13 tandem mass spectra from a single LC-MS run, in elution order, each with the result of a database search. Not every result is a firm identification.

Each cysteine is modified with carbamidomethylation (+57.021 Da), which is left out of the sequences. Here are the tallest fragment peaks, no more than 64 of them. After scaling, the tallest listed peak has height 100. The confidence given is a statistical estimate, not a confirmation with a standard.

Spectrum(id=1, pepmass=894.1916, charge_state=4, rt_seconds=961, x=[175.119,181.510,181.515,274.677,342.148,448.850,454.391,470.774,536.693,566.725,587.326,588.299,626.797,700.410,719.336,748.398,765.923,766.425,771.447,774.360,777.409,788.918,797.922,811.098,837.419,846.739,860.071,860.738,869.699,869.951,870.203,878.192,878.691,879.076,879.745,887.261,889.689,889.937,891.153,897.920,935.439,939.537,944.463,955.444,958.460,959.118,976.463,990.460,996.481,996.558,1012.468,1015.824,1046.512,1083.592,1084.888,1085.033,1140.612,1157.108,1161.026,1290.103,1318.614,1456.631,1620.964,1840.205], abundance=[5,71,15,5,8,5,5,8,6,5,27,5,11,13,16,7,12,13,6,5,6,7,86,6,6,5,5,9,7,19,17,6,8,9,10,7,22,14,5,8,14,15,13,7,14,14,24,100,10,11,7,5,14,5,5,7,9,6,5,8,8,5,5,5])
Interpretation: M[+15.9949]ARPTRHPSSDGGAPPYGGAPPM[+15.9949]LGSGPAALGGGVAAR
Chance of being right: 90%
Other candidates: none
Elemental formula: C151H241N49O48S2
Intensity explained: 52%
Source protein: Uncharacterized protein (CHLRE_07g313900v5, A0A2K3DII5)
Residues: 828-865
Protein's organism: Chlamydomonas reinhardtii
Order taken from the database: M1-D11, G12-A14, P15-Y17, G18-A20, P21-M23, P28-A29, G32-A37
Assignments: y1 (175.119), y7 (587.326), y8 (700.410), y9 (771.447), y11 (939.537), y12 (996.558), y13 (1083.592), y14 (1140.612), y18++ (797.922), b11++ (626.797), b14++ (719.336), b17++ (897.920), b20++ (990.460), b23++ (1161.026), b23+++ (774.360), b26+++ (860.071), b27+++ (879.076), b31+++ (996.481), y18-CH4SO++ (765.923), y18-H2O++ (788.918), parent-CH4SO++++ (878.192), parent-H2O++++ (889.689), parent-NH3++++ (889.937), int(PPM[+15.9949]) (342.148), y18-CH4SO++ 13C (766.425)

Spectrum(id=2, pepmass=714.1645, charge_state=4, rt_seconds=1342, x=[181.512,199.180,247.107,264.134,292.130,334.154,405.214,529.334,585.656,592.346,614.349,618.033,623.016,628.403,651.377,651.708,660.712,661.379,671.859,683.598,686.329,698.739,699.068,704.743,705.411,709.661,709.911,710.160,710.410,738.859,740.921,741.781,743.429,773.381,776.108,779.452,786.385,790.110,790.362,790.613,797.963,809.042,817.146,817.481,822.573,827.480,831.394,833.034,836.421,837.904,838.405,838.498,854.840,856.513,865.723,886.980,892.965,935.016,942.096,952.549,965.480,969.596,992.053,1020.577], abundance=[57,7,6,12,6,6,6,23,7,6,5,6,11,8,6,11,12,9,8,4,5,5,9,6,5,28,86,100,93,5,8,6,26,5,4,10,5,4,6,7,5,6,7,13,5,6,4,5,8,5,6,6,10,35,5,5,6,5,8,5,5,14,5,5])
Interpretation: QYLIAVKGEAKPTDKEIIIDVPLATK
Chance of being right: 90%
Other candidates: none
Elemental formula: C131H221N31O39
Intensity explained: 60%
Source protein: Photosystem I reaction center subunit III, chloroplastic (PSAF, P12356)
Residues: 169-194
Protein's organism: Chlamydomonas reinhardtii
Order taken from the database: Q1-Y2, A5-E9, A10-I17, P22-K26
Assignments: y5 (529.334), y6 (628.403), y7 (743.429), y8 (856.513), y9 (969.596), y17+++ (618.033), y22+++ (779.452), y23+++ (817.146), y24+++ (854.840), b2 (292.130), b3 (405.214), y8-H2O (838.498), b11-H2O++ (592.346), a2 (264.134), parent-H2O++++ (709.661), parent-NH3++++ (709.911), parent-NH3++++ 13C (710.160), parent-NH3++++ 13C2 (710.410), y23+++ 13C (817.481)

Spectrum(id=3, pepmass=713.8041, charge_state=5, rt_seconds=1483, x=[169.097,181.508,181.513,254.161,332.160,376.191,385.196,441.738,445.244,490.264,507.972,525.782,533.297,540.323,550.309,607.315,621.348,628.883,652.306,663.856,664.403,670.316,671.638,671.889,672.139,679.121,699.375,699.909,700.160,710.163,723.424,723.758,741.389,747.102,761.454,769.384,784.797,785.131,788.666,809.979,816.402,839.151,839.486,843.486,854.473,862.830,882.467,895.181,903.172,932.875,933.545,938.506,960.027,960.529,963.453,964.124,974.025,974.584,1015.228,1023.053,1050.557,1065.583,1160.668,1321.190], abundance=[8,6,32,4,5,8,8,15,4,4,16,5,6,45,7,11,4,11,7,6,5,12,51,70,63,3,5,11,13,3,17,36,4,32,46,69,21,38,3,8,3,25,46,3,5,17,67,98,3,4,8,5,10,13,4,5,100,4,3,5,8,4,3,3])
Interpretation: RPEAESVLPAYLAPRPGAAPPPAPLRLPSAHLPR
Chance of being right: 90%
Other candidates: none
Elemental formula: C163H262N48O42
Intensity explained: 71%
Source protein: TIR domain-containing protein (CHLRE_01g054550v5, A0A2K3E8A0)
Residues: 370-403
Protein's organism: Chlamydomonas reinhardtii
Order taken from the database: R1-P2, E3-S6, P14-A18, P24-A30, H31-R34
Assignments: y11++ (628.883), y12++ (664.403), y14++ (761.454), y14+++ (507.972), y15++ (809.979), y15+++ (540.323), y21+++ (723.424), y22+++ (747.102), y23+++ (784.797), y24+++ (839.151), y25+++ (862.830), y26+++ (895.181), y27+++ (932.875), b2 (254.161), b6 (670.316), b7 (769.384), b7++ (385.196), b8 (882.467), b8++ (441.738), b9++ (490.264), b10 (1050.557), b10++ (525.782), b11++ (607.315), b12++ (663.856), b13++ (699.375), b18++ (938.506), b19++ (974.025), b30+++ (1015.228), b6-H2O (652.306), b7-H2O++ (376.191), a7 (741.389), a8 (854.473), int(PA) (169.097), int(PAY) (332.160), int(LPAY) (445.244), int(PRPGAA) (550.309), y21+++ 13C (723.758), y23+++ 13C (785.131), y24+++ 13C (839.486)

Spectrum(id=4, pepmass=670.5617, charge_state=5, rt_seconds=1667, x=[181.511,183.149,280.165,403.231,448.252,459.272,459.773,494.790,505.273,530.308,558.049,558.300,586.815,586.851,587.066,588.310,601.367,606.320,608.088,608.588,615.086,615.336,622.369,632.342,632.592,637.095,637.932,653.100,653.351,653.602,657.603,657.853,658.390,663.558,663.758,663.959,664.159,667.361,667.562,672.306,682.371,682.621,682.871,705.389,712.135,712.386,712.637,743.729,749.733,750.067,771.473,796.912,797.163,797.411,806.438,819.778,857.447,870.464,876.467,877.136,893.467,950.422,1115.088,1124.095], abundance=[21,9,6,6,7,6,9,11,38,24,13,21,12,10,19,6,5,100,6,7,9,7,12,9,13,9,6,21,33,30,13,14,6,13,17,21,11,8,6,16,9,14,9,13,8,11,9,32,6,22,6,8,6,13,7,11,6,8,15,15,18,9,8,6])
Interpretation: HLFLHVGLAALAASAPHHDSLSPISTVTGTTAR
Chance of being right: 90%
Other candidates: none
Elemental formula: C149H238N44O44
Intensity explained: 31%
Source protein: Nephrocystin 3-like N-terminal domain-containing protein (CHLRE_13g563700v5, A0A2K3CZ61)
Residues: 1046-1078
Protein's organism: Chlamydomonas reinhardtii
Order taken from the database: H1-L8, A13-H18, D19-I24, T30-R33
Assignments: y4 (448.252), y5 (505.273), y6 (606.320), y7 (705.389), y8 (806.438), y9 (893.467), b8++ (459.272), b9++ (494.790), b10++ (530.308), b11++ (586.851), b12++ (622.369), b18+++ (615.336), y6-H2O (588.310), y12-H2O++ (586.815)

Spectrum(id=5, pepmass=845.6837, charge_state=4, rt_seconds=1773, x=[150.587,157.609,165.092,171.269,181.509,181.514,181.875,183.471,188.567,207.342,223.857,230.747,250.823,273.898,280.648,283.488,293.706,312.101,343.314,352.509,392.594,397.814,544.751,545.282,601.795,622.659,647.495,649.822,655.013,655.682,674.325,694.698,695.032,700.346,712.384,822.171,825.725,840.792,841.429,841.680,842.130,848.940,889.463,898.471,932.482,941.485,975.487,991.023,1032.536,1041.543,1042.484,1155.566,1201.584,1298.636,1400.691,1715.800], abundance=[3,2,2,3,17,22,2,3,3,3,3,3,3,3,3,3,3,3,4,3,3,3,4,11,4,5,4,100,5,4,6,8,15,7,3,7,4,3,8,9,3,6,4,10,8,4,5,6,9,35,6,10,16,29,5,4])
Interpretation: RLQEEADEALGNKGLAVSVTPPESTLEPWSR
Chance of being right: 90%
Other candidates: none
Elemental formula: C146H235N41O51
Intensity explained: 63%
Source protein: Deleted in lung and esophageal cancer protein 1 Ig-like domain-containing protein (CHLRE_06g296850v5, A0A2K3DQM4)
Residues: 1524-1554
Protein's organism: Chlamydomonas reinhardtii
Order taken from the database: R1-A9, G11-S18, P22-E23, S24-L26, P28-R31
Assignments: y4 (545.282), y5 (674.325), y8 (975.487), y10 (1201.584), y11 (1298.636), y11++ (649.822), y12++ (700.346), b9 (1042.484), b10 (1155.566), b18++ (941.485), b19++ (991.023), b20++ (1041.543), b20+++ (694.698), b17-NH3++ (889.463), b18-H2O++ (932.482), b20-H2O++ (1032.536), parent-NH3++++ (841.429), b20+++ 13C (695.032), parent-NH3++++ 13C (841.680)

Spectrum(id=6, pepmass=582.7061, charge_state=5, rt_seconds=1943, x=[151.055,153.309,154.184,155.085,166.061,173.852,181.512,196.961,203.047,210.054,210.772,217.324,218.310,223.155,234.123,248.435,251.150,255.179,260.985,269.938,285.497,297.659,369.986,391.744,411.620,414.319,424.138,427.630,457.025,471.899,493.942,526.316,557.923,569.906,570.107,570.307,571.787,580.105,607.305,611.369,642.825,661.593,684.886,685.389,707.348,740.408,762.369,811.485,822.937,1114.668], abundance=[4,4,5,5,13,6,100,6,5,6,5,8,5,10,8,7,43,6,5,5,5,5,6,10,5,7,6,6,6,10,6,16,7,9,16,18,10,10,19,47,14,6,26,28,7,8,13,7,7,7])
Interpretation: LHPDKTFTMAAAEQM[+15.9949]GLLQHLQAITK
Chance of being right: 90%
Other candidates: none
Elemental formula: C128H209N35O38S2
Intensity explained: 49%
Source protein: Uncharacterized protein (CHLRE_09g392282v5, A0A2K3DE97)
Residues: 1027-1052
Protein's organism: Chlamydomonas reinhardtii
Order taken from the database: L1-H2, P3-A10, G16-L17, L18-K26
Assignments: y9++ (526.316), y11++ (611.369), y12++ (684.886), b2 (251.150), b10++ (571.787), b11++ (607.305), b12++ (642.825), b13++ (707.348), b13+++ (471.899), y13-NH3++ (740.408), b14-H2O++ (762.369), a2 (223.155), parent-CH4SO^5 (569.906), parent-CH4SO^5 13C (570.107), parent-CH4SO^5 13C2 (570.307), y12++ 13C (685.389)

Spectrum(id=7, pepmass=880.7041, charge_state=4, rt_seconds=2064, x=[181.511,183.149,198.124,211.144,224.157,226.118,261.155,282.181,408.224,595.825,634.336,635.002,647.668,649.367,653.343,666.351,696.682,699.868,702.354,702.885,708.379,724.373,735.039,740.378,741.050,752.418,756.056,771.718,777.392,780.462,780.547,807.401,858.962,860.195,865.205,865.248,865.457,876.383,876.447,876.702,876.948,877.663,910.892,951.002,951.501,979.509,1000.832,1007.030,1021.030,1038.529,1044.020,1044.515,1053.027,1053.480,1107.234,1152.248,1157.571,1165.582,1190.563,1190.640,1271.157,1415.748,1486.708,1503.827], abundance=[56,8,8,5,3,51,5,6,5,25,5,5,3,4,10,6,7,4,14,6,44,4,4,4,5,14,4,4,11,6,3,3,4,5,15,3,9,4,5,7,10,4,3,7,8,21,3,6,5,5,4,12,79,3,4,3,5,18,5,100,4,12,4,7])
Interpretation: PIAVGDKVPAATFHVPDANGM[+15.9949]PQPLTTEQLFGGK
Chance of being right: 90%
Other candidates: none
Elemental formula: C158H247N41O48S
Intensity explained: 72%
Source protein: Glutaredoxin-dependent peroxiredoxin (CHLRE_10g449550v5, A8HZQ4)
Residues: 2-35
Protein's organism: Chlamydomonas reinhardtii
Order taken from the database: P1-I2, V4-V8, P9-H14, P16-N19, P22-Q23, P24-E28, Q29-L30, G32-K34
Assignments: y3 (261.155), y4 (408.224), y6 (649.367), y11 (1190.640), y11++ (595.825), y13 (1415.748), y13++ (708.379), b2 (211.144), b3 (282.181), b8 (780.462), b14++ (702.885), b15 (1503.827), b15++ (752.418), b19++ (951.002), b19+++ (634.336), b20++ (979.509), b20+++ (653.343), b21++ (1053.027), b21+++ (702.354), b23++ (1165.582), b23+++ (777.392), y13-NH3++ (699.868), b21-H2O++ (1044.020), b21-NH3++ (1044.515), a2 (183.149), parent-NH3++++ (876.447), int(PQ-CO) (198.124), int(PQ) (226.118), parent-NH3++++ 13C (876.702), parent-NH3++++ 13C2 (876.948), b19++ 13C (951.501)

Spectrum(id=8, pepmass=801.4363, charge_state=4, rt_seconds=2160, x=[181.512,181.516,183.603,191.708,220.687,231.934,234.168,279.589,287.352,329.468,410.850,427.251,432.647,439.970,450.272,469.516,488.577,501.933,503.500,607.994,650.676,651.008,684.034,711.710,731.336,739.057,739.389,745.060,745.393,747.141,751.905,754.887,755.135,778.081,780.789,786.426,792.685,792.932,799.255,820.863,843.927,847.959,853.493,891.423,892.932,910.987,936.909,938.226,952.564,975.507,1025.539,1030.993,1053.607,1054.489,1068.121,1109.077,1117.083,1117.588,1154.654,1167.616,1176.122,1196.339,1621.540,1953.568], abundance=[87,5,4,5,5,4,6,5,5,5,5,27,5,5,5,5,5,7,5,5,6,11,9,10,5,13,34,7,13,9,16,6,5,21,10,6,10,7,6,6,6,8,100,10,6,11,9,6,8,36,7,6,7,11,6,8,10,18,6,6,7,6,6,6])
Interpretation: VDVQGHPIKYINAVTGQEVTTVPPALAWAK
Chance of being right: 60%
Other candidates: another sequence or form 40%
Assignments: y8 (853.493), y8++ (427.251), y9 (952.564), y10 (1053.607), y11 (1154.654), y22+++ (786.426), b17++ (910.987), b18++ (975.507), b18+++ (650.676), b21-H2O++ (1117.083), int(PPALA) (450.272), b18+++ 13C (651.008), b21-H2O++ 13C (1117.588)

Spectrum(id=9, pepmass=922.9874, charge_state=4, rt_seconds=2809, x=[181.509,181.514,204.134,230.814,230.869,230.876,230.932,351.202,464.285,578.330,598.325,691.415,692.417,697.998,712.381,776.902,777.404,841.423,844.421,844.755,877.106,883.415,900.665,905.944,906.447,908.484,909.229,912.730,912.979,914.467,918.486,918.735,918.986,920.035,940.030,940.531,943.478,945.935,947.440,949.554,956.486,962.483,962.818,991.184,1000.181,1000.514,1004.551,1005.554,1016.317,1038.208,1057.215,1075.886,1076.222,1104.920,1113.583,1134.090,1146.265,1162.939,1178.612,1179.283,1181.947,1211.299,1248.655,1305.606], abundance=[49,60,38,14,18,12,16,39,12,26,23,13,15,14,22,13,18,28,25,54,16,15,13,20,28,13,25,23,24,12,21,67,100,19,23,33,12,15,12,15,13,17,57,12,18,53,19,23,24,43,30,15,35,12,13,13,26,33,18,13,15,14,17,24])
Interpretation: RPTREEVVVEVEEEEPARPAGGNPLSGLLGGLFGK
Chance of being right: 90%
Other candidates: none
Elemental formula: C161H262N46O53
Intensity explained: 52%
Source protein: Uncharacterized protein (CHLRE_02g107150v5, A0A2K3E2Q4)
Residues: 90-124
Protein's organism: Chlamydomonas reinhardtii
Order taken from the database: R1-E10, V11-E12, P16-N23, P24-L25, G34-K35
Assignments: y2 (204.134), y3 (351.202), y4 (464.285), y6 (578.330), y7 (691.415), y20++ (940.030), y21++ (1004.551), b10++ (598.325), b12++ (712.381), b13++ (776.902), b14++ (841.423), b15++ (905.944), b23+++ (844.421), b25+++ (914.467), b26+++ (943.478), b27+++ (962.483), b28+++ (1000.181), b31+++ (1075.886), b32+++ (1113.583), b10-NH3 (1178.612), parent-H2O++++ (918.486), parent-NH3++++ (918.735), b13++ 13C (777.404), b23+++ 13C (844.755), b15++ 13C (906.447), parent-NH3++++ 13C (918.986), y20++ 13C (940.531), b28+++ 13C (1000.514), b31+++ 13C (1076.222)

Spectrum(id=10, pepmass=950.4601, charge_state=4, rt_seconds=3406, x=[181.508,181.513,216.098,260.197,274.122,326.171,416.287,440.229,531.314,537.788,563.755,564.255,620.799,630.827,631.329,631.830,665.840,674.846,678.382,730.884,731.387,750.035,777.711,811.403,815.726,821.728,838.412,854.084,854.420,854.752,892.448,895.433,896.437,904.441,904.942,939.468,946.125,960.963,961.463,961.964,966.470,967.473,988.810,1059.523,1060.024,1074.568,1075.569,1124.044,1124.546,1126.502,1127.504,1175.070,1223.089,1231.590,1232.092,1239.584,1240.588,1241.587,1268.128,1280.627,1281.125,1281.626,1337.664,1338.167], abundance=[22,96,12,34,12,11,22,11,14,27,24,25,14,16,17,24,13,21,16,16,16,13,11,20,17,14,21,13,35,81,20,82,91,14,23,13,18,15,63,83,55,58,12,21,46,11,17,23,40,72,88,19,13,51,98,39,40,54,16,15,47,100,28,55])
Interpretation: HRIETGPSPVWSICWNPVETNVLCAGCFDGVLK
Chance of being right: 90%
Other candidates: none
Elemental formula: C168H256N46O49S3
Intensity explained: 48%
Source protein: Intraflagellar transport protein 122 homolog (IFT122, H9CTG6)
Residues: 173-205
Protein's organism: Chlamydomonas reinhardtii
Order taken from the database: H1-V10, S12-I13, C14-N16, P17-V22, G30-V31, L32-K33
Assignments: y2 (260.197), y4 (416.287), y5 (531.314), y6 (678.382), y7 (838.412), y8 (895.433), y9 (966.470), y10 (1126.502), y10++ (563.755), y11 (1239.584), b10 (1074.568), b10++ (537.788), b11++ (630.827), b13++ (730.884), b16++ (960.963), b22++ (1280.627), b22+++ (854.084), int(PVE) (326.171), y10++ 13C (564.255), b11++ 13C (631.329), b11++ 13C2 (631.830), b13++ 13C (731.387), b22+++ 13C (854.420), b22+++ 13C2 (854.752), y8 13C (896.437), y9 13C (967.473), y10 13C (1127.504), y11 13C (1240.588), y11 13C2 (1241.587)

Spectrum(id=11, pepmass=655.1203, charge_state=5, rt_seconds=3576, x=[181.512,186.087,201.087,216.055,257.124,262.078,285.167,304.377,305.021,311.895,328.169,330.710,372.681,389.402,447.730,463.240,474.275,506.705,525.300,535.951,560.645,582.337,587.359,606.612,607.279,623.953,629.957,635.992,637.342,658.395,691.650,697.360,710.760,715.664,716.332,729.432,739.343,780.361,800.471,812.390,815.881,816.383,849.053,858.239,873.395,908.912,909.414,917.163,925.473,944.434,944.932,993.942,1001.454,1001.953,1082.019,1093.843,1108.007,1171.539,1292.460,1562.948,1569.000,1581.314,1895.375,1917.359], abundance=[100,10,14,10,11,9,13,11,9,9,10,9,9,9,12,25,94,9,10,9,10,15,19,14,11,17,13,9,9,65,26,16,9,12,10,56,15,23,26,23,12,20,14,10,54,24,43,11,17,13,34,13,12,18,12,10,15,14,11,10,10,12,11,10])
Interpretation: RQPSLDDLMDKMEADAANAAAEQAAAIPMVK
Chance of being right: 99%
Other candidates: none
Elemental formula: C136H227N39O48S3
Intensity explained: 58%
Source protein: TmcB/TmcC TPR repeats domain-containing protein (CHLRE_01g004124v5, A0A2K3E4X8)
Residues: 1359-1389
Protein's organism: Chlamydomonas reinhardtii
Order taken from the database: R1-Q2, P3-L5, M9-D10, K11-E13, E22-Q23, P28-K31
Assignments: y4 (474.275), y5 (587.359), y6 (658.395), y7 (729.432), y8 (800.471), b2 (285.167), b5 (582.337), b6 (697.360), b7 (812.390), b8 (925.473), b8++ (463.240), b10 (1171.539), b13++ (780.361), b14++ (815.881), b15++ (873.395), b16++ (908.912), b17++ (944.434), b17+++ (629.957), b18++ (1001.454), b19+++ (691.650), b21++ (1108.007), int(AN) (186.087), int(EA) (201.087), int(AAN) (257.124), int(PMV) (328.169), b14++ 13C (816.383), b16++ 13C (909.414), b18++ 13C (1001.953)

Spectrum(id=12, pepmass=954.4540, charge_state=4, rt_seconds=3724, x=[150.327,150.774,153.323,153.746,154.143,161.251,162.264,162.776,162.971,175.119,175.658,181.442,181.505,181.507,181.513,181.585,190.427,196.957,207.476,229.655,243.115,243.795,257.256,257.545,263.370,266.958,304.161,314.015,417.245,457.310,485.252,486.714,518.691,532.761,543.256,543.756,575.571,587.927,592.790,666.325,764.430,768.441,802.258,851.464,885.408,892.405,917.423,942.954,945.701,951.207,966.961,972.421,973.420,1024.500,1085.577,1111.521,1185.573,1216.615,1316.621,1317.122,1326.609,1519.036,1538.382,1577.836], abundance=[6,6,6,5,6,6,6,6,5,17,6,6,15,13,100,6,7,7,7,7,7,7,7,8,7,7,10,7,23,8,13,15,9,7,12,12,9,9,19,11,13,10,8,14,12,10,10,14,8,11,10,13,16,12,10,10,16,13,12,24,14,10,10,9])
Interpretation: SCERNPEVLVFTDTQGVLSDLQSCNNSFSIIER
Chance of being right: 90%
Other candidates: none
Elemental formula: C160H256N46O58S2
Intensity explained: 30%
Source protein: Uncharacterized protein (CHLRE_12g555950v5, A0A2K3D5V4)
Residues: 1643-1675
Protein's organism: Chlamydomonas reinhardtii
Order taken from the database: S1-V8, T12-G16, S19-Q22, S23-N26, F28-I30
Assignments: y1 (175.119), y2 (304.161), y3 (417.245), y6 (764.430), y7 (851.464), y11 (1326.609), y15++ (885.408), b8 (972.421), b8++ (486.714), b9++ (543.256), b10++ (592.790), b11++ (666.325), b16++ (917.423), b17++ (966.961), b9++ 13C (543.756), b8 13C (973.420)

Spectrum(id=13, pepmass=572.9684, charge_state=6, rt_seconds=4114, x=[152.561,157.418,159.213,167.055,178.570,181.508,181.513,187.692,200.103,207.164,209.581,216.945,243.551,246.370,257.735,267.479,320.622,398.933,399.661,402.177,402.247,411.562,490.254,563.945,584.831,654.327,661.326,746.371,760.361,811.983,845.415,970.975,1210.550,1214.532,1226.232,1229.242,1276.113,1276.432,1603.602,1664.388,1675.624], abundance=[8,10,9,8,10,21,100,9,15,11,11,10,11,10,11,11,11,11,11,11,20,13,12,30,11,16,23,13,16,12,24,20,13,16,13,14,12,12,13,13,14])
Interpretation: SEERDSLHSDHILVALSSVAQLLGLTSGDVQR
Chance of being right: 60%
Other candidates: another sequence or form 40%
Assignments: y3 (402.247), y6 (661.326), b13++ (760.361), b15++ (845.415), b15+++ (563.945)

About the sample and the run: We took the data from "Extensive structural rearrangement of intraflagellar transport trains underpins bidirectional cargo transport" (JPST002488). Sample origin: Chlamydomonas reinhardtii. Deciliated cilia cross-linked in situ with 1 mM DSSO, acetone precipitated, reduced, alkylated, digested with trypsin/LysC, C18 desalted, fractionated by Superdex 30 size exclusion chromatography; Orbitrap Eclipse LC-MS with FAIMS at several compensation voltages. Recorded for this sample: strain: CC-4422 (dhc1b-3, mt+); genotype: dhc1b-3 temperature-sensitive dynein-2 heavy chain mutant; material: cilia; treatment: 34 °C for 10 hours, in situ DSSO cross-linking; medium: Tris-acetate-phosphate (TAP); extract: DSSO cross-linked peptides, size exclusion chromatography fraction; fraction: SEC A4. Proteins were cut into peptides with trypsin. Mass spectrometer used: Orbitrap Eclipse.